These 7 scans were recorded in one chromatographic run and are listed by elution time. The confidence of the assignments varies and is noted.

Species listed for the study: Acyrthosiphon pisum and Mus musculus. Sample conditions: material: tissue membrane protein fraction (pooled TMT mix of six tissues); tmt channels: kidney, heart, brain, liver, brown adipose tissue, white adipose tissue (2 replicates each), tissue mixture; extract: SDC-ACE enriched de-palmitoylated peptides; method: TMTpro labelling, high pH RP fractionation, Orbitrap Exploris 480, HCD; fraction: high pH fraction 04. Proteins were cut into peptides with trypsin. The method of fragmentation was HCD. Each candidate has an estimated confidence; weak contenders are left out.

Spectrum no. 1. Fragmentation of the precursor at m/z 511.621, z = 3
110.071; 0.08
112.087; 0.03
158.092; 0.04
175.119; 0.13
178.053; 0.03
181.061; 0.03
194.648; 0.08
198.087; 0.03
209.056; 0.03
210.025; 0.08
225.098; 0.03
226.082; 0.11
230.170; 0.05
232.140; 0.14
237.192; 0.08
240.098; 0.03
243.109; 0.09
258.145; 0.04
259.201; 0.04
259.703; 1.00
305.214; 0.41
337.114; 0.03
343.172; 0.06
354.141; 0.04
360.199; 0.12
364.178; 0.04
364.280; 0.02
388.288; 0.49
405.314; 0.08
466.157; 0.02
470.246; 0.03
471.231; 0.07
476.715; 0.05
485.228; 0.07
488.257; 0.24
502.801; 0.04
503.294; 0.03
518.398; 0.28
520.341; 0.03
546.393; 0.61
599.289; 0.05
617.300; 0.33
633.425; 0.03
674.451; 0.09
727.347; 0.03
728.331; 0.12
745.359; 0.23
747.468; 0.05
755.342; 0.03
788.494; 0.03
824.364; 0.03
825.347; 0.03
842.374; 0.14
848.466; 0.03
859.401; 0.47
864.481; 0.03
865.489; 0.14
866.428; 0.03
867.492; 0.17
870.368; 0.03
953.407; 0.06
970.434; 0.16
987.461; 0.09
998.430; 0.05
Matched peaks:
y1 +R 175.119
y2 +G 232.140
y3 +Q 360.199
y4 +Q 488.257
y5 +E 617.300
y6 +Q 745.359
y7 +N 859.401
y8 +Q 987.461
b2 +K[TMTpro]I 546.393
b3 +Q 674.451
b4 +N 788.494
y1-NH3 158.092
y3-NH3 343.172
y4-H2O 470.246
y4-NH3 471.231
y5-H2O 599.289
y6-H2O 727.347
y6-NH3 728.331
y6-H2O++ 364.178
y7-NH3 842.374
y8-NH3 970.434
y8-H2O++ 485.228
a1 405.314
a2 518.398
int(QN) 243.109
imm. R-NH3 112.087
tag ion 305.214
Peptide call: K[TMTpro]IQNQEQQGR (confidence 0.90); else [TMTpro]-KIQNQEQQGR (confidence 0.05)
From protein: Titin (Ttn, A2ASS6); Location: 35157-35166; Neutral mass: 1531.841 Da; Order taken from the database: K1-I2

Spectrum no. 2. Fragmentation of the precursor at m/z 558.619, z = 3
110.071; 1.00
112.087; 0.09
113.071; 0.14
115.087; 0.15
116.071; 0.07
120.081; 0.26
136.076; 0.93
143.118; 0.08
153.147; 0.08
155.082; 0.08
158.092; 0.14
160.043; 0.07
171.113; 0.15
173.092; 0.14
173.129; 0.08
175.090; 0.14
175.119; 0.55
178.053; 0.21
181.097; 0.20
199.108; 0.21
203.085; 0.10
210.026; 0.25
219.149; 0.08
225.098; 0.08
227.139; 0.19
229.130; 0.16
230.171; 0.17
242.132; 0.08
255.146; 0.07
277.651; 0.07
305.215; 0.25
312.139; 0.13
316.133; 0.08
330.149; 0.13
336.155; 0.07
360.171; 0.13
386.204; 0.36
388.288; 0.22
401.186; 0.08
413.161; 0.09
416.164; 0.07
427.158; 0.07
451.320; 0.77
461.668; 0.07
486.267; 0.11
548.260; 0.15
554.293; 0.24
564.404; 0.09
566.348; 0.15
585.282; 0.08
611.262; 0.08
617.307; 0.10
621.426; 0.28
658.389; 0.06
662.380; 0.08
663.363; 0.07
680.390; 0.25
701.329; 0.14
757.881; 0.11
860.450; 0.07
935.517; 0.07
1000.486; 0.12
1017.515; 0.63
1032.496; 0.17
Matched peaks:
y1 +K[TMTpro] 451.320
y2 +I 564.404
y3 +G 621.426
b2 +MA 203.085
b7++ 427.158
b8-H2O++ 461.668
a2 175.090
imm. H 110.071
tag ion 305.215
Peptide call: MAEHSHC[Carbamidomethyl]SLGIK[TMTpro] (confidence 0.70)
Neutral mass: 1672.835 Da

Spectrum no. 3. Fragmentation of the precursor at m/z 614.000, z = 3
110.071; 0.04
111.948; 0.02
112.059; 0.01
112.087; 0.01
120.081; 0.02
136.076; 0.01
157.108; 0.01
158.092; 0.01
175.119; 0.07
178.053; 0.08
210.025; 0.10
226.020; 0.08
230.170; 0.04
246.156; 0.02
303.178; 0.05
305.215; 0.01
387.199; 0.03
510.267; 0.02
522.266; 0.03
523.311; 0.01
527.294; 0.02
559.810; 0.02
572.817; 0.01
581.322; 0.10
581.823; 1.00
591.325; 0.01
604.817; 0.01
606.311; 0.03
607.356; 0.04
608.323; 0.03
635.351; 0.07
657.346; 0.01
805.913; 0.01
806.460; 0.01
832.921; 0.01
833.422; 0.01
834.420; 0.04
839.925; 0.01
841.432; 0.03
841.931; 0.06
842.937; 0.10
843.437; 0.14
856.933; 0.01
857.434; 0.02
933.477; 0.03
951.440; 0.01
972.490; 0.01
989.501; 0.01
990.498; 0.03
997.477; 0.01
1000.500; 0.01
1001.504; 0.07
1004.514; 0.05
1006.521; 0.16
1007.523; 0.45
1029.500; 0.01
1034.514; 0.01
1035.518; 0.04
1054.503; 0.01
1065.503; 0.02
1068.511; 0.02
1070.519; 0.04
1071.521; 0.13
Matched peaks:
y1 +R 175.119
b5 657.346
b7 +VS 843.437
b8 +E 972.490
y1-H2O 157.108
y1-NH3 158.092
precursor-NH3+++ 608.323
imm. R-NH3 112.087
tag ion 305.215
Peptide call: RSWQVVSEK[TMTpro]C[Carbamidomethyl]TR (confidence 0.55)
Neutral mass: 1838.978 Da

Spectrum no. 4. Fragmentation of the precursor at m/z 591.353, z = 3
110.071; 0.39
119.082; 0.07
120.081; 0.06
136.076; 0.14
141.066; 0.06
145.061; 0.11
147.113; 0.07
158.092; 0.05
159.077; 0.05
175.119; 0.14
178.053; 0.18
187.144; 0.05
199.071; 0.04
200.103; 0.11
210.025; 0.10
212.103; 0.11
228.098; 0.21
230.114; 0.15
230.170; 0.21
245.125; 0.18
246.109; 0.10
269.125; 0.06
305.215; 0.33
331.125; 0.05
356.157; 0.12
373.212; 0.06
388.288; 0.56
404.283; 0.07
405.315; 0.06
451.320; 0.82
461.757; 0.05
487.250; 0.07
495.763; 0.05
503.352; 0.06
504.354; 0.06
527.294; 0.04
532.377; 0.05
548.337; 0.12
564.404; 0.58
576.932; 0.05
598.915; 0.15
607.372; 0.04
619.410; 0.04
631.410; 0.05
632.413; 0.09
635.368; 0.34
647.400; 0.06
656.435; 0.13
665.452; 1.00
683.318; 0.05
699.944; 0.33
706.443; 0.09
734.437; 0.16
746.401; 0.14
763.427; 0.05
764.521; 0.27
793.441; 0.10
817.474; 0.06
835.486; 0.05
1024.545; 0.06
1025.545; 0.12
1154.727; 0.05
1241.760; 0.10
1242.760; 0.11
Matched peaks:
y1 +K[TMTpro] 451.320
y2 +L 564.404
y3 +T 665.452
y4 +V 764.521
y5++ +K[TMTpro] 598.915
y6++ +D 656.435
y7++ +S 699.944
b2 +SG 145.061
b3 +T 246.109
b3-H2O 228.098
b4-H2O 356.157
b7-H2O++ 495.763
int(GT-H2O) 141.066
int(GT) 159.077
int(TQ-H2O) 212.103
int(TQ) 230.114
int(QSD) 331.125
int(K[TMTpro]V) 532.377
int(DK[TMTpro]) 548.337
int(SDK[TMTpro]) 635.368
int(DK[TMTpro]V) 647.400
int(SDK[TMTpro]V) 734.437
int(QSDK[TMTpro]) 763.427
tag ion 305.215
Peptide call: SGTQSDK[TMTpro]VTLK[TMTpro] (confidence 0.99)
From protein: Vigilin (Hdlbp, Q8VDJ3); Location: 840-850; Neutral mass: 1771.037 Da; Order taken from the database: S1-G2

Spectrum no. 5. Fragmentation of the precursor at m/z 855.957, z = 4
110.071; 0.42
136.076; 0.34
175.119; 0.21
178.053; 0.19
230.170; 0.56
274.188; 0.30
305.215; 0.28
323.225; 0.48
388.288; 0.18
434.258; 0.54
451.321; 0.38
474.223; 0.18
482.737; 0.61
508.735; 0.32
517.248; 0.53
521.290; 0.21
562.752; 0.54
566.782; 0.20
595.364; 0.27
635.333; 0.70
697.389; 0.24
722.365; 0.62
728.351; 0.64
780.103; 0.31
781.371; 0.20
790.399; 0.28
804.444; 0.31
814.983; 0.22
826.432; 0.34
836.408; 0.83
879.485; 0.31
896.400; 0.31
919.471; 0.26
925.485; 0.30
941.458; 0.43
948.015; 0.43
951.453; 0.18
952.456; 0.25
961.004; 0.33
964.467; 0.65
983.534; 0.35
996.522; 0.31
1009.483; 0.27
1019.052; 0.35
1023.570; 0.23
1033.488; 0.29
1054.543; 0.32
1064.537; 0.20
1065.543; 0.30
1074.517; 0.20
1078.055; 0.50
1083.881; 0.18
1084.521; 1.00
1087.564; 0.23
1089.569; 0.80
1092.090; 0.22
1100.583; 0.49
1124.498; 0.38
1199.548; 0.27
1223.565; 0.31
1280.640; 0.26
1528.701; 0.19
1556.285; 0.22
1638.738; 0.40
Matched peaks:
y1 +R 175.119
y6 728.351
y10 1084.521
y11 +N[Deamidated] 1199.548
y16 1638.738
y23+++ 996.522
b1 +[TMTpro]-E 434.258
y9-H2O 1009.483
tag ion 305.215
Peptide call: [TMTpro]-EAALNDK[TMTpro]K[TMTpro]PGPGMN[Deamidated]GAVEPC[Carbamidomethyl]AQPR (confidence 0.50)
Neutral mass: 3419.799 Da

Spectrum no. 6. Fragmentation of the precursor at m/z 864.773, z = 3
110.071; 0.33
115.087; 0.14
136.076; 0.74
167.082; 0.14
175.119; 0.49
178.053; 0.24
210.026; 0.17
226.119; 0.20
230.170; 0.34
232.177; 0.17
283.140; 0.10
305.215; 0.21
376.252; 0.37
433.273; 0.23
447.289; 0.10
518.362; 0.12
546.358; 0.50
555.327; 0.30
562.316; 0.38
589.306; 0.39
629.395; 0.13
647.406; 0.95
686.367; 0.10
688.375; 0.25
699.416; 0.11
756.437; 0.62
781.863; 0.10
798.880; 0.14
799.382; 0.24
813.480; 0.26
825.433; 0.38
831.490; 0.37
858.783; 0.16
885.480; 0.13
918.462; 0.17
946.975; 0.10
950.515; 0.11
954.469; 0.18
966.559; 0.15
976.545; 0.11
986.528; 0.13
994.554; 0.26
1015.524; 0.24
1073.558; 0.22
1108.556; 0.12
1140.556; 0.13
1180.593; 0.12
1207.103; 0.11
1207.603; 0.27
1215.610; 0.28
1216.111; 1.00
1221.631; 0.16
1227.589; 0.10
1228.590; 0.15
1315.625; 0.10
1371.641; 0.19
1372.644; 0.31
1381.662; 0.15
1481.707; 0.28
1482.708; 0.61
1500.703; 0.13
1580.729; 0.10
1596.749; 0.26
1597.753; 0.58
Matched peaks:
y1 +R 175.119
y5 589.306
y6 +V 688.375
y7 +H 825.433
y8 +E 954.469
y9 +W 1140.556
y10 +S 1227.589
y12 +GS 1371.641
y14 +PQ 1596.749
y14++ 798.880
b1 +[TMTpro]-A 376.252
b2 +G 433.273
b3 +I 546.358
b4 +T 647.406
b6 +PS 831.490
b7 +Y 994.554
b4-H2O 629.395
b6-H2O 813.480
b7-H2O 976.545
a3 518.362
a7 966.559
int(PQ) 226.119
int(PQG) 283.140
imm. H 110.071
imm. Y 136.076
tag ion 305.215
y14++ isotope 799.382
y10 isotope 1228.590
y12 isotope 1372.644
y14 isotope 1597.753
Peptide call: [TMTpro]-AGITPSYPQGSSWEHVSNNVR at M+2 (confidence 0.99)
From protein: Tectonin beta-propeller repeat-containing protein 1 (Tecpr1, Q80VP0); Location: 1064-1084; Neutral mass: 2591.297 Da (M+2 peak); Order taken from the database: P5-S6, P8-Q9, G10-S11, S17-V20

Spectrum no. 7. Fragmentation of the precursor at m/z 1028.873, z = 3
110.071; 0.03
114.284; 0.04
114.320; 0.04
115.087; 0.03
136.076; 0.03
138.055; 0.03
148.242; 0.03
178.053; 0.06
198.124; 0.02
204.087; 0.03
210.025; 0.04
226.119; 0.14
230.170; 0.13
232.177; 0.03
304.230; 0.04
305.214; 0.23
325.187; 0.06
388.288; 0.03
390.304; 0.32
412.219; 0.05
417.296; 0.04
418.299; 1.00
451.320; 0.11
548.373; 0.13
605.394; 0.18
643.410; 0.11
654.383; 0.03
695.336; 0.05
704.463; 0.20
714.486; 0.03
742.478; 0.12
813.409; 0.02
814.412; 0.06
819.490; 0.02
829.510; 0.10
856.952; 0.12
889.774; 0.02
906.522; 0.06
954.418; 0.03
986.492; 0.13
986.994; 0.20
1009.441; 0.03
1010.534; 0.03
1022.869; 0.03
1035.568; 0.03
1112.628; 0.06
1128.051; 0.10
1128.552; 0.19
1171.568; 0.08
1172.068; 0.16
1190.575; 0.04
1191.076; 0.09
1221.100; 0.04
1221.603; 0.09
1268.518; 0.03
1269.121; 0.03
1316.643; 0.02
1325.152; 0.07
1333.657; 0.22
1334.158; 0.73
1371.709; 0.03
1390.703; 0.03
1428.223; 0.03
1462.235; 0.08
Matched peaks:
y1 +K[TMTpro] 451.320
y2 +P 548.373
y3 +G 605.394
y4 +V 704.463
y5 +D 819.490
y6 +S 906.522
y7 +E 1035.568
y12++ 856.952
y15++ +SGD 986.492
y18++ +PAD 1128.051
y19++ +S 1171.568
y20++ +V 1221.100
y22++ +PQ 1333.657
b1 +[TMTpro]-L 418.299
b3 +PQ 643.410
b4 +V 742.478
b5 +S 829.510
b8 +PAD 1112.628
b11 +SGD 1371.709
b19++ 1190.575
y22-NH3++ 1325.152
a1 390.304
a4 714.486
precursor-NH3+++ 1022.869
int(PQ-CO) 198.124
int(PQ) 226.119
int(PQV) 325.187
int(PQVS) 412.219
imm. Y 136.076
tag ion 305.214
y15++ isotope 986.994
y18++ isotope 1128.552
y19++ isotope 1172.068
b19++ isotope 1191.076
y20++ isotope 1221.603
y22++ isotope 1334.158
Peptide call: [TMTpro]-LPQVSPADSGDYVC[Carbamidomethyl]RVESDVGPK[TMTpro] at M+1 (confidence 0.99)
From protein: Basement membrane-specific heparan sulfate proteoglycan core protein (Hspg2, E9PZ16); Location: 2103-2125; Neutral mass: 3083.597 Da (M+1 peak); Order taken from the database: P2-Q3, P6-D8, S9-D11, Y12-V16